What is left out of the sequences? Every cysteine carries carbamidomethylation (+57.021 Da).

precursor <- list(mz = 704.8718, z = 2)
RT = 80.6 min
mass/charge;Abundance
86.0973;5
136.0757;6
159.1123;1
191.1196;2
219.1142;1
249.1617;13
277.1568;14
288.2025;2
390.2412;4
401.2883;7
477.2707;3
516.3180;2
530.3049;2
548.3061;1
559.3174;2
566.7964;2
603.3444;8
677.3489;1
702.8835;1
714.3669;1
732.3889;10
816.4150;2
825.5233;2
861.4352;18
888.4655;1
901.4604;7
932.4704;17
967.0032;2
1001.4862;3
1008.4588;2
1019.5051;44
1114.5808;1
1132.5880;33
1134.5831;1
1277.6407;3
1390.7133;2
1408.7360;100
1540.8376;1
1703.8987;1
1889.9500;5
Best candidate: YLLSAEESDLRL, 99%
Mods: none
Formula: C62H101N15O22
Calculated mass: 1407.7246 Da
Mass error: +3.2 ppm
Explained intensity: 90%
Bonds covered: 10 of 11
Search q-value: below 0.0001
Precursor neutral mass: 1407.729 Da
Ions assigned:
- y2, 288.2025
- y3, 401.2883
- y4, 516.3180
- y5, 603.3444
- y6, 732.3889
- y7, 861.4352
- y8, 932.4704
- y9, 1019.5051
- y10, 1132.5880
- y10^2+, 566.7964
- b2, 277.1568
- b3, 390.2412
- b4, 477.2707
- b5, 548.3061
- b6, 677.3489
- b9, 1008.4588
- b11, 1277.6407
- y6-18, 714.3669
- y9-18, 1001.4862
- y10-18, 1114.5808
- b5-18, 530.3049
- a2, 249.1617
- p, 1408.7360
- imm. L/I, 86.0973
- imm. Y, 136.0757

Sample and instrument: The sample comes from Pseudomonas fluorescens. Sample conditions: material: cells; medium: BHI broth; time: 24 h growth; extract: whole-cell lysate, tryptic digest. The proteins were cleaved with trypsin. The data come from TripleTOF 6600.